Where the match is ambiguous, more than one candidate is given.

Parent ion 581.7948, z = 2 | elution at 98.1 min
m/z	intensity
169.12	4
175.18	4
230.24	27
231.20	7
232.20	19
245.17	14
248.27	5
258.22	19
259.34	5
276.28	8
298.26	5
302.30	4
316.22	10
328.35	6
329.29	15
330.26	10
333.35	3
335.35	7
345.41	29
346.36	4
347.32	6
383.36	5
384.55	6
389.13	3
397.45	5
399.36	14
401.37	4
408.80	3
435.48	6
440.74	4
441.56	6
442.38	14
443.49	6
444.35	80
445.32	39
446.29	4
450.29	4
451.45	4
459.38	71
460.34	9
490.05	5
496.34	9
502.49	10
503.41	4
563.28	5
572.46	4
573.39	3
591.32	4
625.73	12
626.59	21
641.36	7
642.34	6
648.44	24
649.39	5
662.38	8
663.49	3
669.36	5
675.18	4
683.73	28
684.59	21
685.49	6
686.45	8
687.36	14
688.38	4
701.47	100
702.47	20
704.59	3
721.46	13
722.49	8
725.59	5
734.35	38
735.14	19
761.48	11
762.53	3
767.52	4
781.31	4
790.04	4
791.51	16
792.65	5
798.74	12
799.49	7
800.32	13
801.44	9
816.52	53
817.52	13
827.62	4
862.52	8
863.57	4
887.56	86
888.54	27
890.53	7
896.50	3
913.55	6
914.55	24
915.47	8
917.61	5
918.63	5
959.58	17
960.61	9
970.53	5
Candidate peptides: {"QFADELNLGR": "near certain"}
Monoisotopic mass: 1161.5778 Da; Mass error: -2.4 ppm; Share of listed intensity explained: 50%; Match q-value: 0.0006; Source protein: Methyltransferase (B9G79_16465, A0A1Z3NC64); Location: 29-38; Measured neutral mass: 1161.575 Da; Residues the ladder does not order: Q1-F2
Peaks accounted for: y6 (701.47), y8 (887.56), y8++ or b4-H2O (444.35), y4 (459.38), y7 (816.52), y3 (345.41), y8 iso1 (888.54), b8-NH3 (914.55), y6 iso1 (702.47), y2 (232.20), b2-H2O (258.22), b3-H2O (329.29), y4-NH3 (442.38), b6-NH3 (687.36), y7 iso1 (817.52), y4 iso1 (460.34), b8-NH3 iso1 (915.47), b6-H2O (686.45), b2 (276.28), b8-H2O (913.55), b3 (347.32), a2 (248.27), b9-H2O (970.53), b5 (591.32), b6-NH3 iso1 (688.38), y5 (572.46), y1 (175.18)

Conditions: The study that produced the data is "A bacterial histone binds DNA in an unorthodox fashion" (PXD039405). Peptides were produced with trypsin as the protease. Dissociation method: CID. The fragment scans are low resolution (about ±0.5 m/z).